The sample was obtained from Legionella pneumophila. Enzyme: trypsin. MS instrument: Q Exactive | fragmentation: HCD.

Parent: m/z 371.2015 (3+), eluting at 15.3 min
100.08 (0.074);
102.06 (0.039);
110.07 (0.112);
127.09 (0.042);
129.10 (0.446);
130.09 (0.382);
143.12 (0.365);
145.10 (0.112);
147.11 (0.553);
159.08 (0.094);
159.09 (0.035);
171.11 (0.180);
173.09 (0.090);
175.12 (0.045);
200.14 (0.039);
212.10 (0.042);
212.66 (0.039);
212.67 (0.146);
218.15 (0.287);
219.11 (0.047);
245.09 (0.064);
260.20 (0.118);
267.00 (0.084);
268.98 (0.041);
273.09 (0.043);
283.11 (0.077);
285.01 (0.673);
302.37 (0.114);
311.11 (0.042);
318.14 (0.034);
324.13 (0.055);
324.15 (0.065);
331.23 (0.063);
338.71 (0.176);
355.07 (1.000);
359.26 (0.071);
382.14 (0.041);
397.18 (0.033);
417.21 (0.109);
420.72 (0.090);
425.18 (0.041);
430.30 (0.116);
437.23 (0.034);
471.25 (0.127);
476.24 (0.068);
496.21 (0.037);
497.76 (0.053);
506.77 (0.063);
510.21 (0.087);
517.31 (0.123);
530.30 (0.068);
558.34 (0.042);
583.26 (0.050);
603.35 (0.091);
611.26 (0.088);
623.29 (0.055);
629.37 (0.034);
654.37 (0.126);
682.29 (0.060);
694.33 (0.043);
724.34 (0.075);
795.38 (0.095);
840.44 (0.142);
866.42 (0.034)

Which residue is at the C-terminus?
Lysine, K.

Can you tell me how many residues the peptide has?
Number of residues: 10.

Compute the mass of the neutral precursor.
The neutral mass is 1110.583 Da, from (m/z − 1.00728) × 3.

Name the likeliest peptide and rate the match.
- VATGEHWIAK: high, 99%

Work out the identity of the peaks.
| m/z | ion |
|---|---|
| 147.11 | y1 +K |
| 218.15 | y2 +A |
| 331.23 | y3 +I |
| 517.31 | y4 +W |
| 654.37 | y5 +H |
| 840.44 | y7 +GE |
| 420.72 | y7++ |
| 471.25 | y8++ +T |
| 506.77 | y9++ +A |
| 171.11 | b2 +VA |
| 129.10 | y1-H2O |
| 130.09 | y1-NH3 |
| 200.14 | y2-H2O |
| 497.76 | y9-H2O++ |
| 143.12 | a2 |
| 324.13 | internal GEH |
| 425.18 | internal TGEH |
| 437.23 | internal HWI |
| 510.21 | internal GEHW |
| 102.06 | imm(E) |
| 110.07 | imm(H) |
| 159.09 | imm(W) |